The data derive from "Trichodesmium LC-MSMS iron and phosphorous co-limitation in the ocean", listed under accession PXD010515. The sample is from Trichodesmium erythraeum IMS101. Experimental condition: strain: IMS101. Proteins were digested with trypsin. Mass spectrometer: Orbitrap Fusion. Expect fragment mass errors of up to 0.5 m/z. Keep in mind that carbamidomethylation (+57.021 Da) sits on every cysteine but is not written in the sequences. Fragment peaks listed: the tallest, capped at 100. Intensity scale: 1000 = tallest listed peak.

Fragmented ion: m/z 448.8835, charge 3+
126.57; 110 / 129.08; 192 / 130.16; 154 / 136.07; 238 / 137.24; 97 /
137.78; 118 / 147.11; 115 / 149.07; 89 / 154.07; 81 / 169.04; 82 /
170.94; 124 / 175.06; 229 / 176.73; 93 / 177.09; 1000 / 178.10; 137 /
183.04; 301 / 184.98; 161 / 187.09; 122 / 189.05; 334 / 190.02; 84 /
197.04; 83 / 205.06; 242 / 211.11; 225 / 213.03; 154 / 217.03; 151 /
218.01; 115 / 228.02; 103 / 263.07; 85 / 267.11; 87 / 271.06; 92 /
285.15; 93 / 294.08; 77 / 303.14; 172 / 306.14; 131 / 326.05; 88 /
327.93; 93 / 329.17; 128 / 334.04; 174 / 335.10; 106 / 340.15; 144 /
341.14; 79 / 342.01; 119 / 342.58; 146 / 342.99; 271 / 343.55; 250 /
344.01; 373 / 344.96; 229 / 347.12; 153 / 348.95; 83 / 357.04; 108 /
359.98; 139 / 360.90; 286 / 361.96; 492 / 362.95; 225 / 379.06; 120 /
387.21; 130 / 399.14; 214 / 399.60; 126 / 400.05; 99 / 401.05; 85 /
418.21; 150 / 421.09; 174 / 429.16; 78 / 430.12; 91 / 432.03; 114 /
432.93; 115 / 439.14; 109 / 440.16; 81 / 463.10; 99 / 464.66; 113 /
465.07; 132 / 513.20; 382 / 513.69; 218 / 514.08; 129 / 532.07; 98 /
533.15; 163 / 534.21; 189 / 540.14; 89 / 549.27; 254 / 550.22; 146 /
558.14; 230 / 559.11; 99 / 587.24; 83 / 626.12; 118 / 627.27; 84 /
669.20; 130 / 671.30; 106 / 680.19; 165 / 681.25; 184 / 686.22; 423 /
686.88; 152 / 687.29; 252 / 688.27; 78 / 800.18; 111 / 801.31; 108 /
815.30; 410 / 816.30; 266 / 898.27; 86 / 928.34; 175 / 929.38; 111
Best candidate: GFDPLEHMDRK (prob. 0.99)
Mods: none | Calculated monoisotopic mass: 1343.6292 Da | Matched intensity: 25% | Bond coverage: 9 of 10 | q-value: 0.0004
Fragment annotation:
147.11,y1
303.14,y2
418.21,y3
549.27,y4
686.22,y5
344.01,y5^2
815.30,y6
928.34,y7
513.20,y8^2
205.06,b2
177.09,a2
464.66,y7^2 or b8^2
816.30,y6 isotope
929.38,y7 isotope